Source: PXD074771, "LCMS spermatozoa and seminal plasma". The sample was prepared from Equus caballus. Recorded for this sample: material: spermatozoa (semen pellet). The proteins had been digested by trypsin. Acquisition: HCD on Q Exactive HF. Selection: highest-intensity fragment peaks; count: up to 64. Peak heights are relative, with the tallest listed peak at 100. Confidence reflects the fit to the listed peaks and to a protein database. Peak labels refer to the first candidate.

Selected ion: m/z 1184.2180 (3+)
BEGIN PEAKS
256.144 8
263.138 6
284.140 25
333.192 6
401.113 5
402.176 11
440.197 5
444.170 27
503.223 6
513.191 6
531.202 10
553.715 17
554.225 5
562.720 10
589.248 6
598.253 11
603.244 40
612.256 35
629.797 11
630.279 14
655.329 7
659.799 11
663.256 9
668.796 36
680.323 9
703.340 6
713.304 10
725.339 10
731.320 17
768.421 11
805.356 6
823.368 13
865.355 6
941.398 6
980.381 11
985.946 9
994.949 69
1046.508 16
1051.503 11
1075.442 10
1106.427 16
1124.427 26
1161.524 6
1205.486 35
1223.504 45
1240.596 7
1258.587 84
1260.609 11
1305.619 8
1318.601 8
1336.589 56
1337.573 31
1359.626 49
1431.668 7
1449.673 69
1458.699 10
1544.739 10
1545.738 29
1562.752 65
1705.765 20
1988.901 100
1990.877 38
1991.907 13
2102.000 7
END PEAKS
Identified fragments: 333.192 = y2 +WK, 655.329 = y5 +H[+57.0215]GA, 768.421 = y6 +L, 1046.508 = y8 +YD, 1161.524 = y9 +D, 1258.587 = y10 +P, 629.797 = y10 2+, 1359.626 = y11 +T, 680.323 = y11 2+, 1458.699 = y12 +V, 1545.738 = y13 +S, 1705.765 = y14 +C[+57.0215], 1988.901 = y16 +PW, 994.949 = y16 2+, 2102.000 = y17 +I, 1051.503 = y17 2+, 402.176 = b3 +TYH, 503.223 = b4 +T, 663.256 = b5 +C[+57.0215], 865.355 = b7 +TT, 980.381 = b8 +D, 1124.427 = b10 +GS, 562.720 = b10 2+, 1223.504 = b11 +V, 612.256 = b11 2+, 1336.589 = b12 +L, 668.796 = b12 2+, 1449.673 = b13 +L, 725.339 = b13 2+, 1562.752 = b14 +I, 985.946 = y16-H2O 2+, 1106.427 = b10-H2O, 553.715 = b10-H2O 2+, 1205.486 = b11-H2O, 603.244 = b11-H2O 2+, 659.799 = b12-H2O 2+, 1431.668 = b13-H2O, 1544.739 = b14-H2O, 256.144 = int PW-CO, 284.140 = int PW, 444.170 = int PWC[+57.0215], 531.202 = int PWC[+57.0215]S, 731.320 = int PWC[+57.0215]SVT
Candidates: {"TYHTC[+57.0215]TTDGSVLLIPWC[+57.0215]SVTPDYDLH[+57.0215]GAWK": 0.70, "none of these": 0.30}
Observed mass: 3549.632 Da